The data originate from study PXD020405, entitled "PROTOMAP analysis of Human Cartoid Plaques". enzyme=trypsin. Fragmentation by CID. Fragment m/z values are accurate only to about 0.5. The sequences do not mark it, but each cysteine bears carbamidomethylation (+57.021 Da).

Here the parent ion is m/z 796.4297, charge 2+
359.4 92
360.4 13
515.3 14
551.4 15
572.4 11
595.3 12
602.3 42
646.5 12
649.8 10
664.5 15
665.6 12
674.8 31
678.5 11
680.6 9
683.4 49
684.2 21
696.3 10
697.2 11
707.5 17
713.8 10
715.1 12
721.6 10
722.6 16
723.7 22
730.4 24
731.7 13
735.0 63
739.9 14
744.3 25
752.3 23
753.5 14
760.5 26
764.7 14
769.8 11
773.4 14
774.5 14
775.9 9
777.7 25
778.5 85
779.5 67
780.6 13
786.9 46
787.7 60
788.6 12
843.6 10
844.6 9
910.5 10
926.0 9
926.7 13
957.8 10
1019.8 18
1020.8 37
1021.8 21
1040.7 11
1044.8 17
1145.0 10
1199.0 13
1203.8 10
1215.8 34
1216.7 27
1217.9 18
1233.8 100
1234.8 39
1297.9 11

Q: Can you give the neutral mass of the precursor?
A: Applying (m/z − 1.00728) × 2 yields 1590.845 Da.

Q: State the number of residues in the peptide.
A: It contains 15 residues.

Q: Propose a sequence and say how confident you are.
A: LIYSASNLQSGVPSR, 0.99

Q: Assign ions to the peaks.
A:
- y3, 359.4
- y5, 515.3
- y6, 602.3
- y7, 730.4
- y8, 843.6
- y13 2+, 683.4
- y14 2+, 739.9
- b12, 1233.8
- b12-H2O, 1215.8
- precursor-H2O 2+, 787.7
- y3 13C, 360.4
- b12 13C, 1234.8

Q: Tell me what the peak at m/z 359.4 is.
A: The identity of the m/z 359.4 peak is y3: the last 3 residues (PSR), charge 1+.

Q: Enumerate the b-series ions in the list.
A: b12.

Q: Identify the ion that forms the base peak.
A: mz=1233.8; ion=b12; description=the first 12 residues (LIYSASNLQSGV), charge 1+